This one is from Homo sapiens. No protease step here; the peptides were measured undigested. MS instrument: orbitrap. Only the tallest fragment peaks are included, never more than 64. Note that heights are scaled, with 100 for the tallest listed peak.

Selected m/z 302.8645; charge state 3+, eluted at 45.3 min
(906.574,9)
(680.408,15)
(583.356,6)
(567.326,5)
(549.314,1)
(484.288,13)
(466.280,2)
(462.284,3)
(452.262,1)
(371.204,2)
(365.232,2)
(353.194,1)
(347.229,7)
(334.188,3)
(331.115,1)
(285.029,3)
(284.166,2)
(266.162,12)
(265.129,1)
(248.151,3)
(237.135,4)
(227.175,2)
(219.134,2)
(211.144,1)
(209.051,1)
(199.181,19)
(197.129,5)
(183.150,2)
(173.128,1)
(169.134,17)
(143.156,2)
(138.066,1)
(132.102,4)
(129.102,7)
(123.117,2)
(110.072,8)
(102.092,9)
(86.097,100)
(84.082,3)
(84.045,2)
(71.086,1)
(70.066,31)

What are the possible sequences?
  LLPVHKSL, firm

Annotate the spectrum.
ion	m/z
immonium P	70.066
immonium K-NH3	84.082
immonium L/I	86.097
immonium H	110.072
y1	132.102
int PV-CO	169.134
int LP-CO	183.150
int PV	197.129
a2	199.181
int LP	211.144
y2	219.134
b2	227.175
int VH	237.135
int HK	266.162
int PVH	334.188
y3	347.229
int HKS	353.194
int VHK	365.232
int VHKS	452.262
int PVHK	462.284
y4-H2O	466.280
y4	484.288
int PVHKS	549.314
y5	583.356
y6	680.408
prec	906.574

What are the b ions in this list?
b2.